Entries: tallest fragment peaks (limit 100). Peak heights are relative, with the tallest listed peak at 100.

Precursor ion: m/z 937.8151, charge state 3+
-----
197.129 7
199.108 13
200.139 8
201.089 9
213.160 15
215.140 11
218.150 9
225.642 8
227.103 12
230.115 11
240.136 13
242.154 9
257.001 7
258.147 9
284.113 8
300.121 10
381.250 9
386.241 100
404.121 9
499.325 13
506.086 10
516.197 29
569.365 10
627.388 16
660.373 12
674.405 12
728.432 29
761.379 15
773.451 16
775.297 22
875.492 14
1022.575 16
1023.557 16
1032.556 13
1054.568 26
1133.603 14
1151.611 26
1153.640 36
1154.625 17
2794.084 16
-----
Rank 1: LVTALAGFPSDTDMQIEFFTQLPAAK (90%)
Mods: none
Formula: C129H199N29O39S
Theoretical neutral mass: 2810.4201 Da
Precursor error: +1.2 ppm
Bond coverage: 11 of 25
Residues the ladder does not order: L1-V2, T3-A6, G7-F8, P9-I16, P23-A24, A25-K26
Peak assignments: 200.139 -> y2-H2O, 213.160 -> b2, 218.150 -> y2, 230.115 -> int TQ, 240.136 -> int PAA, 300.121 -> int PSD, 386.241 -> y4, 499.325 -> y5, 516.197 -> int PSDTD, 569.365 -> b6, 627.388 -> y6, 728.432 -> y7, 773.451 -> b8, 875.492 -> y8, 1022.575 -> y9, 1054.568 -> b11-H2O, 1133.603 -> y10-H2O, 1151.611 -> y10

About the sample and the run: Proteins were subjected to digestion with trypsin. Note that fragmentation was by HCD.